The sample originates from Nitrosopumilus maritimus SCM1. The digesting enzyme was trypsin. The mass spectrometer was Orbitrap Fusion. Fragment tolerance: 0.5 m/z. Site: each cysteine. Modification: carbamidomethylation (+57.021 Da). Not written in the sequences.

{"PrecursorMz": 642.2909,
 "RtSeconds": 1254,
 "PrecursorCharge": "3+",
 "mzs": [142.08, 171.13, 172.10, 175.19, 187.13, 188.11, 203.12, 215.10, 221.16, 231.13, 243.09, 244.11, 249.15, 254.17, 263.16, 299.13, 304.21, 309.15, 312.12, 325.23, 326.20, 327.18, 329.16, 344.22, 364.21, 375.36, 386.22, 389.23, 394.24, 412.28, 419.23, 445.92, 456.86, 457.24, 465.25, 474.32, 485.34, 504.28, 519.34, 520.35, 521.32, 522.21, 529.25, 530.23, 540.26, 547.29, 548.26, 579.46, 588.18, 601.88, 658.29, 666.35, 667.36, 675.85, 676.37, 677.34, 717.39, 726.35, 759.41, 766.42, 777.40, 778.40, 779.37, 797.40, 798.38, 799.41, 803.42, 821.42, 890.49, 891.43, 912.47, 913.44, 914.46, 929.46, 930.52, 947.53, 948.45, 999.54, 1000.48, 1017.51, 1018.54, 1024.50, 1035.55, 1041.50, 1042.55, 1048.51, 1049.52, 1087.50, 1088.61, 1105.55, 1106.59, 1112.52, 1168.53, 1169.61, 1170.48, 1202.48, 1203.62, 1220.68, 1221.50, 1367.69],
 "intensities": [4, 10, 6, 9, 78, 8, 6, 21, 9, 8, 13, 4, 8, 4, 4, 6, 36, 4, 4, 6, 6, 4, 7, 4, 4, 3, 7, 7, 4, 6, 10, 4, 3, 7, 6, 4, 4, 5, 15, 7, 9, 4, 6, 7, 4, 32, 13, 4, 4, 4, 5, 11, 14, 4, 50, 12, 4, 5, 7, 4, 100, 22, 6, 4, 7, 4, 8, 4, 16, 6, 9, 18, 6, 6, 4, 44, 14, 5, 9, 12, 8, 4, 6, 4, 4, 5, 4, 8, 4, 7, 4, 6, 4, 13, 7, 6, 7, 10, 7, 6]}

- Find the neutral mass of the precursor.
  It comes to 1923.851 Da, via (m/z − 1.00728) × 3.

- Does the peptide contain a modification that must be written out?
  None.

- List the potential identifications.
  DVNGATFDGTGLTEQDER
Confidence: 0.99

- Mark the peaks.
  y(1)	175.19
a(2)	187.13
b(2)	215.10
y(2)	304.21
b(3)	329.16
b(4)	386.22
y(3)	419.23
b(5)	457.24
y(4)-H2O	529.25
b(6)-H2O	540.26
y(4)	547.29
y(4)+i	548.26
y(5)	676.37
y(5)+i	677.34
y(6)-H2O	759.41
y(6)	777.40
y(6)+i	778.40
b(8)-NH3	803.42
y(7)	890.49
y(7)+i	891.43
y(8)-H2O	929.46
y(8)	947.53
y(8)+i	948.45
b(11)-H2O	1017.51
b(11)-H2O+i	1018.54
b(11)	1035.55
y(9)	1048.51
y(9)+i	1049.52
y(10)	1105.55
y(10)+i	1106.59
y(11)	1220.68
y(11)+i	1221.50
y(12)	1367.69

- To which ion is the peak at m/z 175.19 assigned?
  m/z 175.19: y(1), the last residue (R), charge 1+.

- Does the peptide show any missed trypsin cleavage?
  No missed sites.